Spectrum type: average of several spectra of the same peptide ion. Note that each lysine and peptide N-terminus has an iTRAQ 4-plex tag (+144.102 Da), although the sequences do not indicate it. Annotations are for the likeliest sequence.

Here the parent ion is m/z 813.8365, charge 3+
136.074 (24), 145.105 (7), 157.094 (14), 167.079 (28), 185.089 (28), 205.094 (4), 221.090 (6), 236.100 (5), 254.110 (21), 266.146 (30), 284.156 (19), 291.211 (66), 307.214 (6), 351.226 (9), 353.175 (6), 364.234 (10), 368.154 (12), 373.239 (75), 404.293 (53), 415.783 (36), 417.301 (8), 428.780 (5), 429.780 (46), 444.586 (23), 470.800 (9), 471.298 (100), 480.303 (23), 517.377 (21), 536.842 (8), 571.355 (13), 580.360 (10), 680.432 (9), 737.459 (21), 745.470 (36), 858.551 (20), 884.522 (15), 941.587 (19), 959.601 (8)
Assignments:
- 291.21: y1 +K
- 404.29: y2 +L
- 517.38: y3 +L
- 680.43: y4 +Y
- 737.46: y5 +G
- 884.52: y6 +F
- 417.30: b1 +K
- 745.47: b4 +ITN
- 373.24: b4++
- 858.55: b5 +L
- 429.78: b5++
- 959.60: b6 +T
- 480.30: b6++
- 536.84: b7++ +L
- 580.36: b8++ +S
- 307.21: b3-H2O++
- 364.23: b4-H2O++
- 941.59: b6-H2O
- 471.30: b6-H2O++
- 571.36: b8-H2O++
- 157.09: internal-SP-CO
- 167.08: internal-SP-H2O
- 185.09: internal-SP
- 205.09: internal-FG
- 221.09: internal-GY
- 266.15: internal-PSV-H2O
- 284.16: internal-PSV
- 368.15: internal-FGY
- 136.07: imm. Y
- 145.11: cleaved tag
Call: KITNLTLSPSVIFGYLLK - confident, 99%
Modifications: only the fixed ones
Formula: C108[13C]9H195N24[15N]3O28
Monoisotopic mass: 2438.4878 Da
Explained intensity: 87%
Bond coverage: 12 of 17
Protein match: Photosystem II CP43 reaction center protein (psbC, P56778)
Protein positions: 198-215
Species: Arabidopsis thaliana

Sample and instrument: Material from Arabidopsis thaliana was analysed. Fragmentation method: HCD.